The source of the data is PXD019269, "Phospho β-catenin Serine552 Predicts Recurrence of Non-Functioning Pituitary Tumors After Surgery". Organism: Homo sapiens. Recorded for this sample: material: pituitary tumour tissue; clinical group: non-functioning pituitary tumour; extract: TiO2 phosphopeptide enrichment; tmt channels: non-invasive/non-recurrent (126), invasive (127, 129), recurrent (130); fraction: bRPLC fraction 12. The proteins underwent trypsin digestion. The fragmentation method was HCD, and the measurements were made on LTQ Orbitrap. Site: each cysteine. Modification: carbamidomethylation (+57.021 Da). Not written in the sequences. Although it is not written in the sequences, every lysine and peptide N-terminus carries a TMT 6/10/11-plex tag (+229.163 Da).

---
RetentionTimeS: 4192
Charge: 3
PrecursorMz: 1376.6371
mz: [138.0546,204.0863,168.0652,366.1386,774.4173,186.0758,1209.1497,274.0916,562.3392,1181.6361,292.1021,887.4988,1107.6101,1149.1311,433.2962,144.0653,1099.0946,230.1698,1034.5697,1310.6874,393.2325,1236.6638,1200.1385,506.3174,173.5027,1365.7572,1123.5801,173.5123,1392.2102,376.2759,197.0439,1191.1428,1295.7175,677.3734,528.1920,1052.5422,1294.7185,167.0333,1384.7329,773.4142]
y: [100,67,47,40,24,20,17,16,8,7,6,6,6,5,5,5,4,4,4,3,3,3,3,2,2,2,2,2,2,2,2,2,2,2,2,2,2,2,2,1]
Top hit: YLGN(+1913.68)ATAIFFLPDEGK, high, 90%
Elemental formula: C172[13C]8H281N25[15N]2O81
Precursor mass error: -0.3 ppm
Share of listed intensity explained: 92%
Cleavages seen: 12 of 15
Protein's organism: Homo sapiens
Measured neutral mass: 4126.889 Da
Interpreted peaks: 138.0546: ox HexNAc fragment, 204.0863: ox HexNAc, 168.0652: ox HexNAc-2H2O, 366.1386: ox HexHexNAc, 774.4173: y5, 186.0758: ox HexNAc-H2O, 1209.1497: Y1++, 274.0916: ox NeuAc-H2O, 562.3392: y3, 1181.6361: y8, 292.1021: ox NeuAc, 887.4988: y6, 1107.6101: Y0++, 433.2962: y2, 144.0653: ox HexNAc fragment, 230.1698: tag ion, 1034.5697: y7, 1310.6874: b10-NH3, 393.2325: b1, 506.3174: b2, 1365.7572: y10, 376.2759: y1, 1295.7175: y9 isotope, 677.3734: b4, 528.1920: ox Hex2HexNAc, 1294.7185: y9